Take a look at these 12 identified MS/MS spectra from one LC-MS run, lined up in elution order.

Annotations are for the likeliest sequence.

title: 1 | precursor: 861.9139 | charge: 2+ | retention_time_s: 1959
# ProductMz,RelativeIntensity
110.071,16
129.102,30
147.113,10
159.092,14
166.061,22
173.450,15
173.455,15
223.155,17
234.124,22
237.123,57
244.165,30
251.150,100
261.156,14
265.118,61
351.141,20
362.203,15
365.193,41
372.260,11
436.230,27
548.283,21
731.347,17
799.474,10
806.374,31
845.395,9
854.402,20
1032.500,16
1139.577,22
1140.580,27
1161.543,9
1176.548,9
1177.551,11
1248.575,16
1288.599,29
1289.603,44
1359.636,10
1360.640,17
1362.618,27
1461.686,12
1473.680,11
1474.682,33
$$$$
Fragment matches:
y1 147.113
y2 261.156
y3 362.203
y4 548.283
b2 251.150
b3 365.193
b4 436.230
y1-H2O 129.102
a2 223.155
imm(H) 110.071
imm(W) 159.092
Match: LHNAPDQDNGIWTNK [99%]

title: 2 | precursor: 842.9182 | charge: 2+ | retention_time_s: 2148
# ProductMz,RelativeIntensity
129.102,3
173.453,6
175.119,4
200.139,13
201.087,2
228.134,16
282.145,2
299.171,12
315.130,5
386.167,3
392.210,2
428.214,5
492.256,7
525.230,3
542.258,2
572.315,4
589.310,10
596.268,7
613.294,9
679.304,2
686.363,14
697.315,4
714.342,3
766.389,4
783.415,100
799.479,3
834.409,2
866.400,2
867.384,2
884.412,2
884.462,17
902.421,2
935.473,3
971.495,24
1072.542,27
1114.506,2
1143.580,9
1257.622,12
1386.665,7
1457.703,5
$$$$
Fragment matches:
y1 175.119
y4 492.256
y5 589.310
y6 686.363
y7 783.415
y8 884.462
y9 971.495
y10 1072.542
y11 1143.580
y12 1257.622
y13 1386.665
y14 1457.703
b2 228.134
b3 299.171
b4 428.214
b5 542.258
b6 613.294
b7 714.342
b9 902.421
y7-NH3 766.389
b3-NH3 282.145
b5-NH3 525.230
b6-NH3 596.268
b7-NH3 697.315
b9-H2O 884.412
a2 200.139
p-NH3++ 834.409
internal AE 201.087
internal AEN 315.130
internal AENA 386.167
Match: NLAENATSTPPPPGYR [99%]

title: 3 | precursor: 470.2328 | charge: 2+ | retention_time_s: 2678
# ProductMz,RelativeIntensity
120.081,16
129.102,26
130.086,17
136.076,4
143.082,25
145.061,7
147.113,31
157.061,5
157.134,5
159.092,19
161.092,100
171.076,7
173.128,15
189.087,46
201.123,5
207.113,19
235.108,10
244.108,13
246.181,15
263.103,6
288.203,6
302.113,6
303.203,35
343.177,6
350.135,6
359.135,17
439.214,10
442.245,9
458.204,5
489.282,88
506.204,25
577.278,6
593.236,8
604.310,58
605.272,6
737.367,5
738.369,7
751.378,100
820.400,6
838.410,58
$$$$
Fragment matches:
y1 147.113
y2 246.181
y3 303.203
y4 489.282
y5 604.310
y6 751.378
y7 838.410
b2 189.087
y1-H2O 129.102
y1-NH3 130.086
y7-H2O 820.400
b2-H2O 171.076
a2 161.092
internal SF-CO 207.113
internal SF 235.108
internal WG 244.108
internal FD 263.103
internal DW 302.113
internal WGV 343.177
internal SFD 350.135
internal DWG 359.135
internal DWGV 458.204
internal FDWG 506.204
imm(F) 120.081
imm(W) 159.092
Match: TSFDWGVK [99%]

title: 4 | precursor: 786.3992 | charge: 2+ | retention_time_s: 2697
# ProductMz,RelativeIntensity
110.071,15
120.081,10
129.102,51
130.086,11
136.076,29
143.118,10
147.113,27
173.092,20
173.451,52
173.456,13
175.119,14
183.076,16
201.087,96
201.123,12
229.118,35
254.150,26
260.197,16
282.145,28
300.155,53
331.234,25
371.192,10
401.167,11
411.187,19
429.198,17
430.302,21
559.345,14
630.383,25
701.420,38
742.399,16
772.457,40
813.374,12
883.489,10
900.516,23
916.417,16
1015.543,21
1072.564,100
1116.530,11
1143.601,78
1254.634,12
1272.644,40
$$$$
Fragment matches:
y1 147.113
y2 260.197
y3 331.234
y4 430.302
y5 559.345
y6 630.383
y7 701.420
y8 772.457
y9 900.516
y10 1015.543
y11 1072.564
y12 1143.601
y13 1272.644
b2 201.087
b3 300.155
b4 429.198
y1-H2O 129.102
y1-NH3 130.086
y9-NH3 883.489
y13-H2O 1254.634
b2-H2O 183.076
b3-H2O 282.145
b4-H2O 411.187
a2 173.092
internal VE-CO 201.123
internal VE 229.118
internal AVEA 371.192
Match: EAVEAGDQAAAEVALK [99%]

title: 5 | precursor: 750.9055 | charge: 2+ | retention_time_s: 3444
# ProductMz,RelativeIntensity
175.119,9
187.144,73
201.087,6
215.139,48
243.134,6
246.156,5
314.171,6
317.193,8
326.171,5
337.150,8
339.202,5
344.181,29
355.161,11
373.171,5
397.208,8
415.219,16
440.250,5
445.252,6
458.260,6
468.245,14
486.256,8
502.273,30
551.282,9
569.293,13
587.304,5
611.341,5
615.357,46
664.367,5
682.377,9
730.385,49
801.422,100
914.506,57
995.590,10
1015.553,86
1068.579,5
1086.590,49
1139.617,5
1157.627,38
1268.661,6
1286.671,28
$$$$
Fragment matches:
y1 175.119
y2 246.156
y3 317.193
y4 445.252
y5 502.273
y6 615.357
y7 730.385
y8 801.422
y9 914.506
y10 1015.553
y11 1086.590
y12 1157.627
y13 1286.671
b2 215.139
b3 344.181
b4 415.219
b5 486.256
b6 587.304
y11-H2O 1068.579
y12-H2O 1139.617
y13-H2O 1268.661
b3-H2O 326.171
b4-H2O 397.208
b5-H2O 468.245
b6-H2O 569.293
b7-H2O 682.377
a2 187.144
a5 458.260
internal EA 201.087
internal LE 243.134
internal LEA 314.171
internal EAAT 373.171
Match: TLEAATLADLGQAAR [99%]

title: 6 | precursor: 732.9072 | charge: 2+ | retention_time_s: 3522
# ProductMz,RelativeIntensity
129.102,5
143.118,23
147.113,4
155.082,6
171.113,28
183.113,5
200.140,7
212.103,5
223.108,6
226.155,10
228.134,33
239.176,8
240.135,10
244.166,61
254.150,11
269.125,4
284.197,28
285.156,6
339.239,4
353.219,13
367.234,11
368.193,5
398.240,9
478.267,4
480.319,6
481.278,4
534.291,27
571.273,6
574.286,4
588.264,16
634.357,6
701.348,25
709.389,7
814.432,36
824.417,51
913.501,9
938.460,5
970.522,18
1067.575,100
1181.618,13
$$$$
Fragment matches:
y1 147.113
y2 244.166
y5 588.264
y6 701.348
y7 814.432
y8 913.501
y9 970.522
y10 1067.575
y10++ 534.291
y11 1181.618
b2 171.113
b3 284.197
b4 398.240
y1-H2O 129.102
y2-H2O 226.155
b5-NH3 478.267
b7-NH3 634.357
a2 143.118
internal PG 155.082
internal LN-CO 200.140
internal NP 212.103
internal LN 228.134
internal PGV 254.150
internal NPG 269.125
internal PGVI 367.234
internal NPGV 368.193
internal PGVII 480.319
Match: GLLNPGVIINDDPK [99%]

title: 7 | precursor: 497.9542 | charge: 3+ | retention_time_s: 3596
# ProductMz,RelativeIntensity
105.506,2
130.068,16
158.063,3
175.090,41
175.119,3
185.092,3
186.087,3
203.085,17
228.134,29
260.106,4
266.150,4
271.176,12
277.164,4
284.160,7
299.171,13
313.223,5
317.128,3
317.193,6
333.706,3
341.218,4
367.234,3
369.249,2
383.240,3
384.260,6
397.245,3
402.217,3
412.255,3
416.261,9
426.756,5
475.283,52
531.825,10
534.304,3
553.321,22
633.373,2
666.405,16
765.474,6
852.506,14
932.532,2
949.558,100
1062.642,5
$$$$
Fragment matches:
y1 175.119
y3 317.193
y4 416.261
y5 553.321
y5++ 277.164
y6 666.405
y6++ 333.706
y7 765.474
y7++ 383.240
y8 852.506
y8++ 426.756
y9 949.558
y9++ 475.283
y10 1062.642
y10++ 531.825
b2 203.085
b3 260.106
b4 317.128
y9-NH3 932.532
a2 175.090
internal PS 185.092
internal AGG 186.087
internal GGL 228.134
internal PSV-H2O 266.150
internal PSV 284.160
internal AGGL 299.171
internal GGLL 341.218
internal LPSV 397.245
internal PSVIH 534.304
internal PSVIHV 633.373
Match: MAGGLLPSVIHVAAR [99%]

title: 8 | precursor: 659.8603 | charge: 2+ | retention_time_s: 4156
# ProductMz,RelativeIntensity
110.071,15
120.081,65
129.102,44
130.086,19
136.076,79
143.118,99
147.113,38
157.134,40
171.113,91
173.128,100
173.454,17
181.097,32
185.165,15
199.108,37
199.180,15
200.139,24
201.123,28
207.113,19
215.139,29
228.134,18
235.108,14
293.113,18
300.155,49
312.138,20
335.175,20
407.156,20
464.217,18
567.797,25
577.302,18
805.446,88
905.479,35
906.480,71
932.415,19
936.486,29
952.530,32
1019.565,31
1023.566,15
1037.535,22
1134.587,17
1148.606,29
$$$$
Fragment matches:
y1 147.113
y7 805.446
y8 936.486
y9 1037.535
y10 1134.587
y10++ 567.797
y1-H2O 129.102
y1-NH3 130.086
a2 157.134
imm(F) 120.081
Match: AIPTMPSVDLFK [90%]

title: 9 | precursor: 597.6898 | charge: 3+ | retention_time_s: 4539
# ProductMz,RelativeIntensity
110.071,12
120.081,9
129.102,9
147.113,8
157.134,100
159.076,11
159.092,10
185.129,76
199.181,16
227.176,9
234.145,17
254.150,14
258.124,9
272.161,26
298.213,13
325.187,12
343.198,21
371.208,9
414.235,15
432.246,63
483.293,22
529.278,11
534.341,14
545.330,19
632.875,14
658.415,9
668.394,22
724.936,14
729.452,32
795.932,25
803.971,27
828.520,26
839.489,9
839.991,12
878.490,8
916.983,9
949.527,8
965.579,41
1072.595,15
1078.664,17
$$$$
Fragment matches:
y1 147.113
y2 234.145
y4 432.246
y5 545.330
y6 658.415
y7 729.452
y8 828.520
y9 965.579
y9++ 483.293
y10 1078.664
y11++ 632.875
y12++ 668.394
y13++ 724.936
y15++ 803.971
y16++ 839.489
b2 185.129
b3 272.161
b4 343.198
y1-H2O 129.102
y4-H2O 414.235
b3-H2O 254.150
b4-H2O 325.187
a2 157.134
internal AS 159.076
internal IL-CO 199.181
internal IL 227.176
internal AW 258.124
internal AIL 298.213
internal LAW 371.208
imm(H) 110.071
y16++ M+1 839.991
Match: LASALAWIHVAILPTSK [99%]

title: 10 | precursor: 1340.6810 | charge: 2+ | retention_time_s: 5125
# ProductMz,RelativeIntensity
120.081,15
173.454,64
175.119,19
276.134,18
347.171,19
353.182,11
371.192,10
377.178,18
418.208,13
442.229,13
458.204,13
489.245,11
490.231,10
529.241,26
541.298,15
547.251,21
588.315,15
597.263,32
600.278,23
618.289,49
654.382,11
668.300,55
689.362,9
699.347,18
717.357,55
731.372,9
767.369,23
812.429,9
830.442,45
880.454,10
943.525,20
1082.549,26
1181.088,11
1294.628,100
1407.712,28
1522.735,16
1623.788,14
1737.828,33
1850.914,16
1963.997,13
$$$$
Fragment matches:
y1 175.119
y3 377.178
y5 597.263
y6 668.300
y7 767.369
y8 880.454
y10 1082.549
y12 1294.628
y13 1407.712
y14 1522.735
y15 1623.788
y16 1737.828
y17 1850.914
y18 1963.997
b5 547.251
b6 618.289
b7 717.357
b8 830.442
b9 943.525
b4-H2O 458.204
b5-H2O 529.241
b6-H2O 600.278
b7-H2O 699.347
b8-H2O 812.429
a7 689.362
internal FQ 276.134
internal AFQ 347.171
internal AFQA 418.208
imm(F) 120.081
Match: EAFQAAVLINTDLPDTTLVAGYSDR [99%]

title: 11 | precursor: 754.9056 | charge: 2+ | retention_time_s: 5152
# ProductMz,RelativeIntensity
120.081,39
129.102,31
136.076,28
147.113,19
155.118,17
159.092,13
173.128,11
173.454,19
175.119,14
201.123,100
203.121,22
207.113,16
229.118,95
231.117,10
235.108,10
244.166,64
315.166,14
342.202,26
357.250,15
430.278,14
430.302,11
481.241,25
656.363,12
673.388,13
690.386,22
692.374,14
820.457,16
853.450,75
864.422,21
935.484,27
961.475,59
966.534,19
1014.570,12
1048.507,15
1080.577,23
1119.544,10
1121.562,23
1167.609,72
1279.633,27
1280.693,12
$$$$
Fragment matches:
y1 147.113
y2 244.166
y3 357.250
y6 690.386
y7 853.450
y8 966.534
y9 1080.577
y10 1167.609
y11 1280.693
b2 229.118
b3 342.202
b6 656.363
y1-H2O 129.102
a2 201.123
internal ISN 315.166
imm(Y) 136.076
Match: DLISNIYTTMLPK [99%]

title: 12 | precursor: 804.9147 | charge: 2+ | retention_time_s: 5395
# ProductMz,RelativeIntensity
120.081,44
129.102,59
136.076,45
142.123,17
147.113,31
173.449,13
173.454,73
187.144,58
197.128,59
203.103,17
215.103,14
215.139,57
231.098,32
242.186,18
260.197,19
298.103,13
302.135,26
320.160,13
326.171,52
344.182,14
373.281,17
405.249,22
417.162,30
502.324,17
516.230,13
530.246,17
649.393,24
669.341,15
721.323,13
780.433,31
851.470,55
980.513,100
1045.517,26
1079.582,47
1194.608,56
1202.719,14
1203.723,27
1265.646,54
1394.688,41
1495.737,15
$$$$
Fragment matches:
y1 147.113
y2 260.197
y3 373.281
y4 502.324
y5 649.393
y6 780.433
y7 851.470
y8 980.513
y9 1079.582
y10 1194.608
y11 1265.646
y12 1394.688
y13 1495.737
b2 215.139
b3 344.182
b5 530.246
y1-H2O 129.102
y2-H2O 242.186
b2-H2O 197.128
b3-H2O 326.171
a2 187.144
internal TE-CO 203.103
internal DV 215.103
internal TE 231.098
internal TEA 302.135
internal TEAD 417.162
imm(F) 120.081
Match: ITEADVEAMFELIK [99%]

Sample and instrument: The study's record names Sulfurospirillum multivorans and Sulfurospirillum cavolei NBRC 109482. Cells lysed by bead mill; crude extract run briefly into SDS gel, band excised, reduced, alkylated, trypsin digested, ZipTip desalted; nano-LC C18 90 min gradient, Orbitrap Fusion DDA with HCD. Sample details: material: cells; extract: crude extract, short SDS gel cleanup. The proteins were cleaved with trypsin. Recorded with HCD fragmentation (instrument: Orbitrap Fusion).